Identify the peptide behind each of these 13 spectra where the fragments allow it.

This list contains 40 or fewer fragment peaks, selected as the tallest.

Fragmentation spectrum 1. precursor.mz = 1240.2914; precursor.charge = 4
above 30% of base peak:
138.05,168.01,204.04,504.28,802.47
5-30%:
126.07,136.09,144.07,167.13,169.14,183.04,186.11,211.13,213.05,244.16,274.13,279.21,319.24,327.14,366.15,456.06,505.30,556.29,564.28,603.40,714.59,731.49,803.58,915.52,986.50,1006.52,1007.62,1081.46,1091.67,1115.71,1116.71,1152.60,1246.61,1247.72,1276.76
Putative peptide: not identified

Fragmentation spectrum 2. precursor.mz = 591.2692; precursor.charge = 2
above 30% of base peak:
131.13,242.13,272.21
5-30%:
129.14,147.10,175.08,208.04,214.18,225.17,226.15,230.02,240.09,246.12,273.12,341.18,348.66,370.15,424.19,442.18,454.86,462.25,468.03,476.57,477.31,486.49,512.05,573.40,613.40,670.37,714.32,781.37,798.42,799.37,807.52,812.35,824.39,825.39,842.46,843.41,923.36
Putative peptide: IQQTGNTS[Phospho]PR (confidence 0.95)
Fragment assignments:
175.08 → y1
272.21 → y2
242.13 → b2
370.15 → b3
341.18 → y3-H3PO4
442.18 → y4-H3PO4
613.40 → y6-H3PO4
714.32 → y7-H3PO4
842.46 → y8-H3PO4
923.36 → y8-NH3
225.17 → b2-NH3
214.18 → a2
812.35 → y7 or b8-H3PO4
843.41 → y8-H3PO4 iso1

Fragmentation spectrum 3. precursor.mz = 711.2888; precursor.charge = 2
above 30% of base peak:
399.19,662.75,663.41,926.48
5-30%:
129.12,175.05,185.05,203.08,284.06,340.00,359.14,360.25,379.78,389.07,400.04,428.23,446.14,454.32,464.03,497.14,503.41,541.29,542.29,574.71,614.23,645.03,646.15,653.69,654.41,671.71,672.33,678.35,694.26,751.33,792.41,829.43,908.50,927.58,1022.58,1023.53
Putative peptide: DSVDDNHLS[Phospho]PSR (confidence 0.95)
Fragment assignments:
359.14 → y3
446.14 → y7++
503.41 → y8++
653.69 → y11++
203.08 → b2
428.23 → y4-H3PO4
541.29 → y5-H3PO4
678.35 → y6-H3PO4
340.00 → y6-H3PO4++
379.78 → y6-H2O++
792.41 → y7-H3PO4
454.32 → y8-H3PO4++
1022.58 → y9-H3PO4
185.05 → b2-H2O
284.06 → b3-H2O
399.19 → b4-H2O
175.05 → y1 or a2
389.07 → a4 or y6++
662.75 → p-H3PO4++
360.25 → y3 iso1
400.04 → b4-H2O iso1
542.29 → y5-H3PO4 iso1

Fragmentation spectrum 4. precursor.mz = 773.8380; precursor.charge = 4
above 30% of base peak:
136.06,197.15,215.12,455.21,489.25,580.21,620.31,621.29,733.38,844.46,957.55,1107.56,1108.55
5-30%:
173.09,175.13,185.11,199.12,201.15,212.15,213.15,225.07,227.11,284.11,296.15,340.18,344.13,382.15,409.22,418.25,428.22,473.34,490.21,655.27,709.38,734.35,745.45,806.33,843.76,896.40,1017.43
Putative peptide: unassigned

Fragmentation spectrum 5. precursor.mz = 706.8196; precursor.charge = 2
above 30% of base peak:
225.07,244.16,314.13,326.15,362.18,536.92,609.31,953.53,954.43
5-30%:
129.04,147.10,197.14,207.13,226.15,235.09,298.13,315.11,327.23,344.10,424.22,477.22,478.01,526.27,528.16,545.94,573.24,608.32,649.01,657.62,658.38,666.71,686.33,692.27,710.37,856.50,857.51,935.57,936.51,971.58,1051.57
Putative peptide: HSHPGLGTSQS[Phospho]PK (confidence 0.75); else HSHPGLGTS[Phospho]QSPK (confidence 0.15); else HSHPGLGT[Phospho]SQSPK (confidence 0.10)
Fragment assignments for the leading candidate:
147.10 → y1
244.16 → y2
954.43 → y9
1051.57 → y10
526.27 → y10++
225.07 → b2
362.18 → b3
129.04 → y1-H2O
608.32 → y5-H2O
710.37 → y6-NH3
856.50 → y9-H3PO4
936.51 → y9-H2O
953.53 → y10-H3PO4
477.22 → y10-H3PO4++
545.94 → y11-H3PO4++
207.13 → b2-H2O
344.10 → b3-H2O
197.14 → a2
686.33 → b7 or y7-H3PO4
857.51 → y9-H3PO4 iso1

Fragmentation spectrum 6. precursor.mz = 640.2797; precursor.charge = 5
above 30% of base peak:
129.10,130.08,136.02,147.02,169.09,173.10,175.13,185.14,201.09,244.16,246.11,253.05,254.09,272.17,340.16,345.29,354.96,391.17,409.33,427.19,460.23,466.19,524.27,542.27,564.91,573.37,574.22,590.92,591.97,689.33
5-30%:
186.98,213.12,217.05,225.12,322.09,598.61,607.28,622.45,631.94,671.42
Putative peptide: none found

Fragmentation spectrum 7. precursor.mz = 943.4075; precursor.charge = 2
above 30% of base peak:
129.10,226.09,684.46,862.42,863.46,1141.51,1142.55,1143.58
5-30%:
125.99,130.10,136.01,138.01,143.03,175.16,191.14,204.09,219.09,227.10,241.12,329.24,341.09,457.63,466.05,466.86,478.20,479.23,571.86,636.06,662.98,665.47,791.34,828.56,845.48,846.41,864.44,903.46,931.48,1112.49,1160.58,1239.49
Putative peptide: no confident match

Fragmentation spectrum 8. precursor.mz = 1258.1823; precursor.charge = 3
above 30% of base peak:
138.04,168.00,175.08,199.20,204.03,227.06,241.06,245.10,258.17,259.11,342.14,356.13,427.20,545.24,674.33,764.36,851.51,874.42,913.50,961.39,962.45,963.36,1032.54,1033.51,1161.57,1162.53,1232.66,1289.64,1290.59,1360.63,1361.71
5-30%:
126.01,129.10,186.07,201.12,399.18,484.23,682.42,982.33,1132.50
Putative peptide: unidentified

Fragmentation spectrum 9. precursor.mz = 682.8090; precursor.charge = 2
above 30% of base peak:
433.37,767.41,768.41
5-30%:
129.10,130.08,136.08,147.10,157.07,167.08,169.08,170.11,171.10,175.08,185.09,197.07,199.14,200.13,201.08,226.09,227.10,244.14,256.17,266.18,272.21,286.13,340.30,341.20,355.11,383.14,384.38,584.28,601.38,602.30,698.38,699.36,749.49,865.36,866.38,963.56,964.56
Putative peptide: ESSPVPS[Phospho]PTLDR (confidence 0.80); else ESSPVPSPT[Phospho]LDR (confidence 0.20)
Fragment assignments for the leading candidate:
175.08 → y1
601.38 → y5
865.36 → y7
433.37 → y7++
157.07 → y1-H2O
272.21 → y2-H2O
584.28 → y5-NH3
767.41 → y7-H3PO4
963.56 → y9-H3PO4
199.14 → b2-H2O
286.13 → b3-H2O
383.14 → b4-H2O
602.30 → y5 iso1

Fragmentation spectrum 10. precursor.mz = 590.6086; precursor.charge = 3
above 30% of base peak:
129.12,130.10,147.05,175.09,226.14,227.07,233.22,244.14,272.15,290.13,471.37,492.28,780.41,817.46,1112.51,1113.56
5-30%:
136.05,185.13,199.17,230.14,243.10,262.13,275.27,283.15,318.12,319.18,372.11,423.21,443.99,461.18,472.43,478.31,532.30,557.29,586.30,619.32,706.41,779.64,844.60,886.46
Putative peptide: IFGNKPES[Phospho]PTSAAQDK (confidence 0.98)
Fragment assignments:
147.05 → y1
262.13 → y2
461.18 → y4
532.30 → y5
619.32 → y6
817.46 → y8
557.29 → y10++
318.12 → b3
129.12 → y1-H2O
372.11 → y3-H2O
886.46 → y9-H3PO4
443.99 → y9-H3PO4++
1112.51 → y11-H3PO4
243.10 → b2-H2O
233.22 → a2
290.13 → a3

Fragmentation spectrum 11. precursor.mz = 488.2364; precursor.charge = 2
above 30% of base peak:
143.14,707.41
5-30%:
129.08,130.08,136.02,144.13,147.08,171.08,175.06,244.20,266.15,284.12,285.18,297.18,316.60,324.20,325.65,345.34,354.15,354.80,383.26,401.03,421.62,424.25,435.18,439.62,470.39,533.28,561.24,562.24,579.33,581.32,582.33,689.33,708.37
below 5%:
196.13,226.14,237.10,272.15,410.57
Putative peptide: GLGS[Phospho]PTVHK (confidence 0.99)
Fragment assignments:
147.08 → y1
284.12 → y2
383.26 → y3
581.32 → y5
171.08 → b2
129.08 → y1-H2O
266.15 → y2-H2O
325.65 → y6-H3PO4++
707.41 → y7-H3PO4
354.15 → y7-H3PO4++
297.18 → b4-H3PO4
143.14 → a2
582.33 → y5 iso1
708.37 → y7-H3PO4 iso1

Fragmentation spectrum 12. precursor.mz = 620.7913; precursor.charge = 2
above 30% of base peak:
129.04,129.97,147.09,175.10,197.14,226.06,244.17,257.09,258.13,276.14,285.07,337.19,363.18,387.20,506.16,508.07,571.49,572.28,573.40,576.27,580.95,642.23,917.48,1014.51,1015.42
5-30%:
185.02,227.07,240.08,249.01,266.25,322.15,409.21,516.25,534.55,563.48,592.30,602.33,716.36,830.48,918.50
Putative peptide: KPSMGS[Phospho]PSLTR (confidence 0.95)
Fragment assignments:
175.10 → y1
276.14 → y2
573.40 → y5
1015.42 → y9
226.06 → b2
322.15 → y6-H3PO4++
830.48 → y8-H3PO4
917.48 → y9-H3PO4
1014.51 → y10-H3PO4
571.49 → p-H3PO4++
918.50 → y9-H3PO4 iso1

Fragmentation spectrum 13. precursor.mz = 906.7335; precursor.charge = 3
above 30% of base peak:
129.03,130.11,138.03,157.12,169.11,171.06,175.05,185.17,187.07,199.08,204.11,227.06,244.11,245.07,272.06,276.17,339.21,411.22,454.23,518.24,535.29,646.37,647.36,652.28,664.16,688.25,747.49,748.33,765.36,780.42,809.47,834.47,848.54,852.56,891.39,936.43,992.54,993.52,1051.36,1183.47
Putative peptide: unknown

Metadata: Biological source: Mus musculus. Note that the instrument was Orbitrap Fusion Lumos. Expect fragment mass errors of up to 0.5 m/z.